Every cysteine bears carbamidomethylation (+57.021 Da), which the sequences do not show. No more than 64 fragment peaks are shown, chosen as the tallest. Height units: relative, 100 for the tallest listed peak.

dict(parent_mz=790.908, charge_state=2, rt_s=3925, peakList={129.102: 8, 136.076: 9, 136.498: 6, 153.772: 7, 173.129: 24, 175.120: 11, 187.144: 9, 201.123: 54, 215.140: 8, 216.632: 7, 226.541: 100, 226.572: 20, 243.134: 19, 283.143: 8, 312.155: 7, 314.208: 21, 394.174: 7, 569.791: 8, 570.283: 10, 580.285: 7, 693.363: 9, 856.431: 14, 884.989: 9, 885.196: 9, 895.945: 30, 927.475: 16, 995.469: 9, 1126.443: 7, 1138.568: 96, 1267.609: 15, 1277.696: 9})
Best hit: SLLEPNAYINYQR [99%]
Molecular formula: C71H109N19O22; Monoisotopic mass: 1579.7995 Da; Cleavages seen: 8 of 12; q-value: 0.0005; Protein match: Aconitate hydratase, mitochondrial (FOMPIDRAFT_1051810, S8FI30)
Identified fragments:
mz,ion
136.076,imm. Y
173.129,a2+
175.120,y1+
201.123,b2+
215.140,int. LE-CO
243.134,int. LE
283.143,int. PNA
314.208,b3+
569.791,y9++
580.285,y4+
693.363,y5+
856.431,y6+
927.475,y7+
1138.568,y9+
1267.609,y10+

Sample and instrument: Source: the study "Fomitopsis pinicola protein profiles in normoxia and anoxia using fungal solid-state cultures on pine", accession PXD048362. The sample was sourced from Fomitopsis pinicola. Digestion: trypsin. Instrument for these spectra: Orbitrap Exploris 480.